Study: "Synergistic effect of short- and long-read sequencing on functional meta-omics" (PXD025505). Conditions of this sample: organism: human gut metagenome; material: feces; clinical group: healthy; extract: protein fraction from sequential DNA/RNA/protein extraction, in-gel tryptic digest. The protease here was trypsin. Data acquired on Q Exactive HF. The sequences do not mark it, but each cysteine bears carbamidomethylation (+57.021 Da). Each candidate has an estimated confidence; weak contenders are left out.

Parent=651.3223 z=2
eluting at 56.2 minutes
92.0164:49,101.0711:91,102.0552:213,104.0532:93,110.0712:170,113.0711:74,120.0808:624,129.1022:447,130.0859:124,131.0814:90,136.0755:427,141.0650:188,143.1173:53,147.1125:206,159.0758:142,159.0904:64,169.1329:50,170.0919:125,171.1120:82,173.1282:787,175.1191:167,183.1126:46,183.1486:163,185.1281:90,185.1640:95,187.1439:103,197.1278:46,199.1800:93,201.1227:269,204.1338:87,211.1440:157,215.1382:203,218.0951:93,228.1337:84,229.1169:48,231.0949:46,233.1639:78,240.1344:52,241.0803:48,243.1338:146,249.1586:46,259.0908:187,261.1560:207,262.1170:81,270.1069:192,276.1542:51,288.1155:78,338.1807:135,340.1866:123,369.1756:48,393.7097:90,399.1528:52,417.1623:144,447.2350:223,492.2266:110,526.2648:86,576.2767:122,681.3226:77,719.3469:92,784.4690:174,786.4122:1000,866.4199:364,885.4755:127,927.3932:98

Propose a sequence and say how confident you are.
1. GTEEVPLEWGGK (99%)

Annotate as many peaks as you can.
102.06 is E immonium | 129.10 is y1-H2O | 130.09 is y1-NH3 | 131.08 is a2 | 141.07 is b2-H2O | 147.11 is y1 | 159.08 is b2 | 159.09 is W immonium | 204.13 is y2 | 261.16 is y3 | 270.11 is b3-H2O | 288.12 is b3 | 340.19 is int(PLE) | 393.71 is y7++ | 399.15 is b4-H2O | 417.16 is b4 | 447.24 is y4 | 526.26 is int(PLEW) | 576.28 is y5 | 786.41 is y7 | 885.48 is y8

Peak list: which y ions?
y1, y2, y3, y4, y5, y7 and y8.

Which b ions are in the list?
b2, b3 and b4.